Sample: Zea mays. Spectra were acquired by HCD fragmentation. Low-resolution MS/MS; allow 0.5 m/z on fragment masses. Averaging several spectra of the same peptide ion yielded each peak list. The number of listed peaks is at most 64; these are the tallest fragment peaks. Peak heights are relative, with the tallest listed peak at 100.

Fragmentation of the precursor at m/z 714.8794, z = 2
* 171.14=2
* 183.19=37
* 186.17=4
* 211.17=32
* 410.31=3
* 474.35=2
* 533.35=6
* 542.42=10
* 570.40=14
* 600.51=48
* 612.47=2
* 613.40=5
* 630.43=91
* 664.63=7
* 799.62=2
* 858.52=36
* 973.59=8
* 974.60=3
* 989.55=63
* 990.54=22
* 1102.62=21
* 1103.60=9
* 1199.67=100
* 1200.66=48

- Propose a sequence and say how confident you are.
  {"TKPLMDLPGATER": 0.99}

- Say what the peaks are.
  533.35 y5 | 600.51 y11^2+ | 612.47 y6-H2O | 613.40 y6-NH3 | 630.43 y6 | 664.63 y12^2+ | 799.62 b7 | 858.52 y8 | 989.55 y9 | 990.54 y9 isotope | 1102.62 y10 | 1103.60 y10 isotope | 1199.67 y11 | 1200.66 y11 isotope

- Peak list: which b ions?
  b7.

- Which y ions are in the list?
  y5, y6, y8, y9, y10, y11 and y12.